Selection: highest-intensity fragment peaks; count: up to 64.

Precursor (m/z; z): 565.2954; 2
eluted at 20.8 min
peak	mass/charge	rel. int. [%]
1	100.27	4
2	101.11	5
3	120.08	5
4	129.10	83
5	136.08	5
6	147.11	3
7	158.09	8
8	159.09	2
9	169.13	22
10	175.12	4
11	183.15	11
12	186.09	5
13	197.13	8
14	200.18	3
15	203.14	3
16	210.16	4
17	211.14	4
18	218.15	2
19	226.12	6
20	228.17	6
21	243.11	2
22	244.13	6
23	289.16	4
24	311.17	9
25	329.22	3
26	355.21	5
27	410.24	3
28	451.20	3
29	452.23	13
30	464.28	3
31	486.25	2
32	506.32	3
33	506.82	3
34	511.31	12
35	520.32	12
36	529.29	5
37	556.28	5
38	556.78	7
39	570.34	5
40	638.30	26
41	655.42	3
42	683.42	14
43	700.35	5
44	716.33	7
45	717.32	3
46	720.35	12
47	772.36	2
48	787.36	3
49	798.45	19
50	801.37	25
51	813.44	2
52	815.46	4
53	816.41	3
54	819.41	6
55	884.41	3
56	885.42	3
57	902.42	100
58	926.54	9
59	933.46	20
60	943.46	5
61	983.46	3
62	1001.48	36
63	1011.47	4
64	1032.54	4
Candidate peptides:
* KVTYWYGGR [0.99]
Calculated monoisotopic mass: 1128.5716 Da
Mass error: +4.1 ppm
Intensity explained: 43%
Source protein: Na(+)-translocating NADH-quinone reductase subunit F (nqrF, F0RB60)
Measured neutral mass: 1128.576 Da
Ions assigned: 175.12 [y1] | 289.16 [y3] | 452.23 [y4] | 638.30 [y5] | 801.37 [y6] | 902.42 [y7] | 1001.48 [y8] | 228.17 [b2] | 329.22 [b3] | 158.09 [y1-NH3] | 884.41 [y7-H2O] | 210.16 [b2-H2O] | 211.14 [b2-NH3] | 101.11 [a1] | 200.18 [a2] | 556.28 [precursor-H2O^2] | 556.78 [precursor-NH3^2] | 451.20 [internal TYW] | 136.08 [imm(Y)] | 159.09 [imm(W)]
Further peaks fit a co-eluting peptide: RIQTAIDKLA (2+, m/z 564.84): 203.14 [y2] | 570.34 [b5] | 683.42 [b6] | 798.45 [b7] | 926.54 [b8]

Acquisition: The study's record names Cellulophaga lytica and Pseudosulfitobacter pseudonitzschiae. The sample: material: cells from agar colonies; medium: RMAR agar (1.2% agar). Protease: trypsin. Fragmentation was carried out by HCD, with Orbitrap Exploris 480 as the instrument.